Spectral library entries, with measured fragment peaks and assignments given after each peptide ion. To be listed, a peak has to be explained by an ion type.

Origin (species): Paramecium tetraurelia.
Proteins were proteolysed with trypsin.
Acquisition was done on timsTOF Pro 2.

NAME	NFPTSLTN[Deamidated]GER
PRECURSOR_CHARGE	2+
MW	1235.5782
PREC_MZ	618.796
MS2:
262.117  6 [b2]
361.183  4 [y3]
488.237  30 [y9++]
577.252  6 [y5]
777.372  14 [y7]
878.422  8 [y8]
975.473  100 [y9]
Certainty: very strong

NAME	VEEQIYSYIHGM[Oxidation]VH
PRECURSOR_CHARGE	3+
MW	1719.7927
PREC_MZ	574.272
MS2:
136.076  92 [Y immonium]
156.076  51 [y1]
201.123  100 [a2]
214.153  8 [internal-QI-CO]
229.117  63 [b2]
240.097  28 [internal-EQ-H2O]
242.150  8 [internal-QI]
249.159  49 [internal-IY-CO]
255.146  9 [y2]
258.107  41 [internal-EQ]
277.155  10 [internal-IY]
298.633  11 [y5++]
369.139  30 [internal-EEQ-H2O]
387.151  27 [internal-EEQ]
459.200  39 [y4]
532.263  17 [y5-CH4SO]
582.280  8 [b5-NH3]
596.261  38 [y5]
709.341  11 [y6]
808.410  15 [y7-CH4SO]
872.420  16 [y7]
895.440  14 [y8-CH4SO]
959.435  18 [y8]
1058.509  17 [y9-CH4SO]
1122.496  20 [y9]
Certainty: very strong

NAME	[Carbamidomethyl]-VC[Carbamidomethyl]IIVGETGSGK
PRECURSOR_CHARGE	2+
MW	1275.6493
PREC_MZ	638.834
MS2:
129.102  100 [a1]
131.082  5 [internal-TG-CO]
133.042  9 [C(cam) immonium]
159.076  4 [internal-TG]
289.133  23 [a2]
291.166  3 [y3]
317.128  45 [b2]
348.189  6 [y4]
430.211  34 [b3]
449.238  21 [y5]
543.297  7 [b4]
578.277  5 [y6]
635.303  48 [y7]
716.350  5 [y8-H2O]
734.367  66 [y8]
847.451  88 [y9]
960.539  84 [y10]
1120.555  25 [y11]
Certainty: strong